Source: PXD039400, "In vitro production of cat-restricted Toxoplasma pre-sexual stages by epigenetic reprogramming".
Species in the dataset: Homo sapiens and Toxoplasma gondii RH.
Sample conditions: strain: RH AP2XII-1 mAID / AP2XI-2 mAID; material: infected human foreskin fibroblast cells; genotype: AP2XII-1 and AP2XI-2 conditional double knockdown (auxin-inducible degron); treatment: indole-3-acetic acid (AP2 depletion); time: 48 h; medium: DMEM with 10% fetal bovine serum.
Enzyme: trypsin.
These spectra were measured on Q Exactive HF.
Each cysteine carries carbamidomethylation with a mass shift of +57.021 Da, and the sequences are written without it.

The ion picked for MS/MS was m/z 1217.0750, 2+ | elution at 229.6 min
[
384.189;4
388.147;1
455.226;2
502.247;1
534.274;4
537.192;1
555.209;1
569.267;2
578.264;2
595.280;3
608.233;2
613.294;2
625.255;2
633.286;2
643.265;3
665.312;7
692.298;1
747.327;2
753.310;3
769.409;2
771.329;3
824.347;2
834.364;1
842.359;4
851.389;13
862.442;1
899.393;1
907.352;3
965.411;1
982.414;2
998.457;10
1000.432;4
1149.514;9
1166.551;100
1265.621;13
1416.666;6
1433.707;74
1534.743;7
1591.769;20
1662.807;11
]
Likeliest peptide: DSANPSAQAGTPAVPAFWMNCLK
Confidence: 99%
Could also be: -
Chemical formula: C106H161N29O33S2
Calculated monoisotopic mass: 2432.1253 Da
Explained intensity: 94%
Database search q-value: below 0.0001
Annotated peaks: 1166.551 -> y9; 1433.707 -> y12; 1591.769 -> y14; 1265.621 -> y10; 851.389 -> y6; 1662.807 -> y15; 998.457 -> y7; 1149.514 -> y9-NH3; 665.312 -> y5; 1534.743 -> y13; 1416.666 -> y12-NH3; 842.359 -> b9; 1000.432 -> b11; 384.189 -> int PSAQ; 534.274 -> y4; 771.329 -> b8; 753.310 -> b8-H2O; 643.265 -> b7; 982.414 -> b11-H2O; 824.347 -> b9-H2O; 455.226 -> int PSAQA; 747.327 -> int PAFWMN; 625.255 -> b7-H2O; 633.286 -> int PAFWM; 899.393 -> b10; 834.364 -> y6-NH3; 555.209 -> b6-NH3; 502.247 -> int PAFW; 388.147 -> b4